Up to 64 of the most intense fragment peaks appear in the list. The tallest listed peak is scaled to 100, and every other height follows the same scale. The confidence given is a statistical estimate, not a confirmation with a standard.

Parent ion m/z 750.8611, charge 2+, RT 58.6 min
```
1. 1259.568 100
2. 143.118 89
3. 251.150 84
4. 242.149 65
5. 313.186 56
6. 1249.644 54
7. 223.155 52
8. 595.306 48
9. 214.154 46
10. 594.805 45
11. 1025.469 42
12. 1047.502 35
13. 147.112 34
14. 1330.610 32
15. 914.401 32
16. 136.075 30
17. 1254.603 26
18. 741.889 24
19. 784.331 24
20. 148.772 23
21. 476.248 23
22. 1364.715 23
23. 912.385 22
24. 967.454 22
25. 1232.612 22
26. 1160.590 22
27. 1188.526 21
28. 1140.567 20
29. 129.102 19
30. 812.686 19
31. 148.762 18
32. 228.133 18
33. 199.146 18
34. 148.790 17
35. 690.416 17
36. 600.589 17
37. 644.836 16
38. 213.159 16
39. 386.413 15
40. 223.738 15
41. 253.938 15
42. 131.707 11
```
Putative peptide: (cam)-IAAYLQSDQFC(cam)K
P(correct): 80%
Peak labels:
```
1. 1259.568 100 = y10
2. 143.118 89 = a1
3. 251.150 84 = ?
4. 242.149 65 = b2
5. 313.186 56 = b3
6. 1249.644 54 = ?
7. 223.155 52 = ?
8. 595.306 48 = ?
9. 214.154 46 = a2
10. 594.805 45 = ?
11. 1025.469 42 = y8
12. 1047.502 35 = b9
13. 147.112 34 = y1
14. 1330.610 32 = y11
15. 914.401 32 = ?
16. 136.075 30 = Y immonium
17. 1254.603 26 = ?
18. 741.889 24 = ?
19. 784.331 24 = y6
20. 148.772 23 = ?
21. 476.248 23 = b4
22. 1364.715 23 = ?
23. 912.385 22 = y7
24. 967.454 22 = ?
25. 1232.612 22 = ?
26. 1160.590 22 = ?
27. 1188.526 21 = y9
28. 1140.567 20 = ?
29. 129.102 19 = y1-H2O
30. 812.686 19 = ?
31. 148.762 18 = ?
32. 228.133 18 = ?
33. 199.146 18 = ?
34. 148.790 17 = ?
35. 690.416 17 = ?
36. 600.589 17 = ?
37. 644.836 16 = ?
38. 213.159 16 = ?
39. 386.413 15 = ?
40. 223.738 15 = ?
41. 253.938 15 = ?
42. 131.707 11 = ?
```

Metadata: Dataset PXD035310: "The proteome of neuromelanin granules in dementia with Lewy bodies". The sample originates from Homo sapiens. Digestion was done with trypsin. Fragmentation was carried out by HCD, with Orbitrap Fusion Lumos as the instrument.